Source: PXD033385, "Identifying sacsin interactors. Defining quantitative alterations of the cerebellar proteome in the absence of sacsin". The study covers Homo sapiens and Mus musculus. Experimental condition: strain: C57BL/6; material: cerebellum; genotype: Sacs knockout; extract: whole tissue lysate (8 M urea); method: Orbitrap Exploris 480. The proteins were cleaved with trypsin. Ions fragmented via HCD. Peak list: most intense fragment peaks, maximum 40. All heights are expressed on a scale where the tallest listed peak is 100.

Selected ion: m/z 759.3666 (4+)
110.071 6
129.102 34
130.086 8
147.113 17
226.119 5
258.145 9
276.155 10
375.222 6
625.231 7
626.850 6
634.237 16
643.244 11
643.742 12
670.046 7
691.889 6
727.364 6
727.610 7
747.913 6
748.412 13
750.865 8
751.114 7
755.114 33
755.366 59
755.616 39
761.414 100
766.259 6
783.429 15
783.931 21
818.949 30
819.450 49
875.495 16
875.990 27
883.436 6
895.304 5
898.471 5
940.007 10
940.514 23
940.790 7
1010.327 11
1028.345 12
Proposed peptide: ESGDHEEEDKEIAALEGERPLPVEVEK
Confidence: 90%
Elemental formula: C128H204N34O51 | Error: -1.4 ppm | Matched intensity: 73% | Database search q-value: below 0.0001 | Precursor neutral mass: 3033.437 Da | Stretches of unproven order: E1-D9, L15-E16, G17-E24
Fragment assignments:
| m/z | ion |
|---|---|
| 755.366 | precursor-NH3⁴⁺+i |
| 819.450 | y15²⁺+i |
| 755.616 | precursor-NH3⁴⁺+2i |
| 129.102 | y1-H2O |
| 755.114 | precursor-NH3⁴⁺ |
| 818.949 | y15²⁺ |
| 875.990 | y16²⁺+i |
| 940.514 | y17²⁺+i |
| 783.931 | y14²⁺+i |
| 147.113 | y1 |
| 634.237 | b11-H2O²⁺ |
| 875.495 | y16²⁺ |
| 783.429 | y14²⁺ |
| 643.742 | b11²⁺+i |
| 1028.345 | b9 |
| 1010.327 | b9-H2O |
| 643.244 | b11²⁺ |
| 276.155 | y2 |
| 940.007 | y17²⁺ |
| 258.145 | y2-H2O |
| 130.086 | y1-NH3 |
| 626.850 | y11²⁺ |
| 747.913 | y13²⁺ |
| 766.259 | b7-H2O |
| 375.222 | y3 |
| 110.071 | imm H |
| 895.304 | b8-H2O |